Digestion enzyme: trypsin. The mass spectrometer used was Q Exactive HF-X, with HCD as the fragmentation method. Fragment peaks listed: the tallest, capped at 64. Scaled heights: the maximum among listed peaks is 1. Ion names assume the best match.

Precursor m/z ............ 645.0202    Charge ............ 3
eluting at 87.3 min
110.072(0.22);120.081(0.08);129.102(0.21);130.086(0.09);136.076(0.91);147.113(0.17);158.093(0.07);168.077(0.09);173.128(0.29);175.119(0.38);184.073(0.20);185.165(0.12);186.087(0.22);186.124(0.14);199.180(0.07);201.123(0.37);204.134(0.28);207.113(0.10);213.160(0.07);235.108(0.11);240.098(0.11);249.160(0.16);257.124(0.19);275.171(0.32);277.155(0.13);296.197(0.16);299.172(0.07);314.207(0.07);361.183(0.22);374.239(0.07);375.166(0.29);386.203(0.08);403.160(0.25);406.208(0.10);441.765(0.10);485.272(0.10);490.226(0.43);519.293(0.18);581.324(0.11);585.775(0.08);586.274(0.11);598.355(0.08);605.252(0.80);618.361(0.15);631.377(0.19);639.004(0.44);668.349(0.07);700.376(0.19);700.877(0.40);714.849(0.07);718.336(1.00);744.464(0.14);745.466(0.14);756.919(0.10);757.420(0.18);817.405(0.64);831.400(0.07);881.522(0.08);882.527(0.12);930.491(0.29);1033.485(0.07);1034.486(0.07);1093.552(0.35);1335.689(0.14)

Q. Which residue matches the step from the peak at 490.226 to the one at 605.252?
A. The residue matching the gap of 115.026 is aspartate (D), residue mass 115.027.

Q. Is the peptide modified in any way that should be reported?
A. Yes, this peptide has a diglycine remnant of ubiquitin on K7.

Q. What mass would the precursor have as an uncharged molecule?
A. That works out to 1932.039 Da: (m/z − 1.00728) × 3.

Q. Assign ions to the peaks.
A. y1 at 175.119, y3 at 361.183, y4 at 490.226, y5 at 605.252, y6 at 718.336, y7 at 817.405, y8 at 930.491, y9 at 1093.552, y10 at 1335.689, y10^2 at 668.349, b2 at 201.123, b3 at 314.207, b6 at 598.355, y1-NH3 at 158.093, b3-H2O at 296.197, b6-NH3 at 581.324, a2 at 173.128, int LV-CO at 185.165, int LV at 213.160, int YL-CO at 249.160, int YL at 277.155, int LAN at 299.172, int SLAN at 386.203, int K(+114.04)Y at 406.208, int K(+114.04)YL at 519.293, int VK(+114.04)YL at 618.361, imm(Y) at 136.076

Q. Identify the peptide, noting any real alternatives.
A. ISLANVK(+114.04)YLVLDEADR
Confidence: 99%
Another precursor seems to contribute: QGAYLLSDMAHISGLVAGK (3+, m/z 644.34): y1 at 147.113, b2 at 186.087, y2 at 204.134, b3 at 257.124, y3 at 275.171, y4 at 374.239, y7 at 631.377, y8 at 744.464, y9 at 881.522